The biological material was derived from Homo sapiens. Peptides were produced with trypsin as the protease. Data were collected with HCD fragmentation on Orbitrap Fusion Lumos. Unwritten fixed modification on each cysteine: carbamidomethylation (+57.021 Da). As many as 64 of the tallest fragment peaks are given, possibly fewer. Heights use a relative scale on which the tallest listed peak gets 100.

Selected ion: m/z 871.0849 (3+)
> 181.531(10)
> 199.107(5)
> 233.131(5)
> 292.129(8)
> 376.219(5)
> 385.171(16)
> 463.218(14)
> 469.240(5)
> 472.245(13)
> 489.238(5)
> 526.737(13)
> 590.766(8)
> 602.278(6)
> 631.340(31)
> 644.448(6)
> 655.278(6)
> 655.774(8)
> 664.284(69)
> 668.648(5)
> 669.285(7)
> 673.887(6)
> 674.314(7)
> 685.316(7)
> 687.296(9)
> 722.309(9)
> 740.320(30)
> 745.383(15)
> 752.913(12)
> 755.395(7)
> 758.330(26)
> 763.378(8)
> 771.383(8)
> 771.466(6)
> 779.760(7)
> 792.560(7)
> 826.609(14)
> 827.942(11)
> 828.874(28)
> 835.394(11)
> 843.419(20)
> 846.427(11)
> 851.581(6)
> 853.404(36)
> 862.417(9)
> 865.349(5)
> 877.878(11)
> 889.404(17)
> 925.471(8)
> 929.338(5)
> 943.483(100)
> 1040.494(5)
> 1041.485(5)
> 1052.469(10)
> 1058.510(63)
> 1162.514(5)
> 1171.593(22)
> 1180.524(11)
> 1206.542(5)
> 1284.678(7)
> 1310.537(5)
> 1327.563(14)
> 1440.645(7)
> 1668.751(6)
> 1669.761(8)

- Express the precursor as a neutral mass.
  With 1.00728 as the proton mass, (m/z − 1.00728) × 3 = 2610.233 Da.

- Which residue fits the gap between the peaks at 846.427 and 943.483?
  Measured gap 97.056 versus residue mass 97.053: a match to proline (P).

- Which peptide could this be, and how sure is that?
  TPYTPNSQYQM[Oxidation]LLDPTNPSAGTAK, confident

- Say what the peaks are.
  943.48 (y10) | 1058.51 (y11) | 853.40 (y16-NH3++) | 631.34 (y7) | 1171.59 (y12) | 889.40 (b8) | 745.38 (y8) | 463.22 (b4) | 1327.56 (b11) | 472.25 (y10++) | 1180.52 (b10) | 846.43 (y9) | 1052.47 (b9) | 771.38 (y15-H2O++) | 292.13 (int QY) | 925.47 (y10-H2O) | 1669.76 (b14 isotope) | 1440.65 (b12) | 674.31 (b6) | 1284.68 (y13) | 1668.75 (b14) | 199.11 (b2) | 1162.51 (b10-H2O) | 376.22 (y4) | 489.24 (int M[Oxidation]LLD) | 1041.49 (y11-NH3) | 1040.49 (y11-H2O) | 1310.54 (b11-NH3)

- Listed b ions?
  b2, b4, b6, b8, b9, b10, b11, b12 and b14.

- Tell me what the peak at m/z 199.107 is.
  m/z 199.107, ion b2, the first 2 residues (TP), charge 1+.

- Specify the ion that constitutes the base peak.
  Assignment for m/z 943.483: y10, i.e. the last 10 residues (PTNPSAGTAK), charge 1+.

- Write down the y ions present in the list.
  y4, y7, y8, y9, y10, y11, y12 and y13.